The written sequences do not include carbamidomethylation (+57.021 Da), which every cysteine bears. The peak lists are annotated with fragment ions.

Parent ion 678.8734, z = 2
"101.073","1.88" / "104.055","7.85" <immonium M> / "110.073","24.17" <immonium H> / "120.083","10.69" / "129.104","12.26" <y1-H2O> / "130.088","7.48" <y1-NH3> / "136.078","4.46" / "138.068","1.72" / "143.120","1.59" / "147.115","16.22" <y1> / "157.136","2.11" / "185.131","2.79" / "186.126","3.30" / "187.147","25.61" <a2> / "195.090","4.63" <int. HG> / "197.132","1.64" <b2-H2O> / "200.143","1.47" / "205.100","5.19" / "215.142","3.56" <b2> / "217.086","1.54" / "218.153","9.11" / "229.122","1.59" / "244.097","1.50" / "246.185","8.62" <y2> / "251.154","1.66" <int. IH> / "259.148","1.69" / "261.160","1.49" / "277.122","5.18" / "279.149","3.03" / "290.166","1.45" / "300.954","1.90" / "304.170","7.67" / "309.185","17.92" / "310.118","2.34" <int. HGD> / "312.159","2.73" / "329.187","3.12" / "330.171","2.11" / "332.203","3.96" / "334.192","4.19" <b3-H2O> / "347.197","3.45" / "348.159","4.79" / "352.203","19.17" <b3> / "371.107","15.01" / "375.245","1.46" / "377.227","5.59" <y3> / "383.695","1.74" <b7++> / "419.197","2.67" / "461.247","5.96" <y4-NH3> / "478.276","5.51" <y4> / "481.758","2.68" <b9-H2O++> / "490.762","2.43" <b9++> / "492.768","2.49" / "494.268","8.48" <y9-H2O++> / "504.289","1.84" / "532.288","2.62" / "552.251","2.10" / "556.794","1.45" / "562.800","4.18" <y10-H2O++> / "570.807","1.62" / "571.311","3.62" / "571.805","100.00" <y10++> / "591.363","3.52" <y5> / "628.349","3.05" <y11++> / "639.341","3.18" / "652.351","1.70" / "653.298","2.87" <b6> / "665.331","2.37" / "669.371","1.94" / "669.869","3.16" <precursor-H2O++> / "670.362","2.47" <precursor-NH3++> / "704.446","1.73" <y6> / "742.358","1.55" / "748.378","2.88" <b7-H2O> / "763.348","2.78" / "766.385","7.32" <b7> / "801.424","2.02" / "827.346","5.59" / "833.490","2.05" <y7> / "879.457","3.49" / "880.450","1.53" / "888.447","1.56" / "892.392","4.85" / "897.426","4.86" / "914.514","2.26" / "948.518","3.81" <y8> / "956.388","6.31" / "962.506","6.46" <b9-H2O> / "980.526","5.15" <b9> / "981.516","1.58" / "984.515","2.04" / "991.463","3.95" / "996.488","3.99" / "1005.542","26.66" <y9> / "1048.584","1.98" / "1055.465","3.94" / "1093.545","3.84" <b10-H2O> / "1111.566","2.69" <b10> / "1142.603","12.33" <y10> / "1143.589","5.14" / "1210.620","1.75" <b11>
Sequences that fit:
* TIHGDEILTMVK, firm
Chemical formula: C59H101N15O19S | Precursor mass error: +15.0 ppm | Matched intensity: 63% | Bonds covered: 11 of 11 | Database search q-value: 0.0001 | Order taken from the database: none

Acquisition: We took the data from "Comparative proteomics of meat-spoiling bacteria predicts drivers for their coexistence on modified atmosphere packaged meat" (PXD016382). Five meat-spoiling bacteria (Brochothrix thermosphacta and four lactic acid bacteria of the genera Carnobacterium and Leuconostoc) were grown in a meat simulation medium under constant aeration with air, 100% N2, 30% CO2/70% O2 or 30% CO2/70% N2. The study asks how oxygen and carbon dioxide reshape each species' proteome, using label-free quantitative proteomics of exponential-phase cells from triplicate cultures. Sample conditions: material: bacterial cells; medium: meat simulation medium; time: exponential growth phase. The peptides come from proteins digested with trypsin. MS/MS on Q Exactive HF-X, fragmentation by HCD.